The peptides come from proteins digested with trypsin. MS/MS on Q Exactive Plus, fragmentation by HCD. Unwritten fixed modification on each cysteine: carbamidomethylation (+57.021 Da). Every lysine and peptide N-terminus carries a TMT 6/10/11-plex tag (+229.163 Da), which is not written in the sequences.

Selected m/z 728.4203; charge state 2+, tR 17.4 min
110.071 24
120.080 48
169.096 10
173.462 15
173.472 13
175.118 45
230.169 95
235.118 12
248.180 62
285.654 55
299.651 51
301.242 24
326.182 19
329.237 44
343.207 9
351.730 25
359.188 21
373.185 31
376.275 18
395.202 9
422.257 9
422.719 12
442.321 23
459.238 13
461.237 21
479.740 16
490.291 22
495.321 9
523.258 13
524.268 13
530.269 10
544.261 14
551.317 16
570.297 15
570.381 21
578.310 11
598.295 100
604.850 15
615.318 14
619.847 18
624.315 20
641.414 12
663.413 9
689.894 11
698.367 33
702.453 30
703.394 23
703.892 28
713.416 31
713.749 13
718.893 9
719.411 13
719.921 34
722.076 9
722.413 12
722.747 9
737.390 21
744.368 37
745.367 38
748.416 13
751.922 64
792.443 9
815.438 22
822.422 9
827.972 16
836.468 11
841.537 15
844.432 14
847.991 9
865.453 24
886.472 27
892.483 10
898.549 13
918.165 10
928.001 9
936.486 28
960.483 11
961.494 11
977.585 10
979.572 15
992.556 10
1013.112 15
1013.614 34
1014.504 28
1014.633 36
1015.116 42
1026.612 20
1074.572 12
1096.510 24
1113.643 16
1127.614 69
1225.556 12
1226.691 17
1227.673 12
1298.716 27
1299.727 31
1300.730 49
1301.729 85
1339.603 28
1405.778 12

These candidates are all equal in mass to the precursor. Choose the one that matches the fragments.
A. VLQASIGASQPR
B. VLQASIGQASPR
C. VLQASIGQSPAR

Option C: VLQASIGQSPAR.

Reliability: 0.90
Explained peaks:
ion	m/z
y1	175.118
y3	343.207
y6	615.318
y8	815.438
y9	886.472
y11	1127.614
b1	329.237
b2	442.321
b3	570.381
b4	641.414
b6	841.537
b7	898.549
b8	1026.612
b9	1113.643
y3-NH3	326.182
y6-NH3	598.295
y6-NH3 2+	299.651
a1	301.242
whole tag	230.169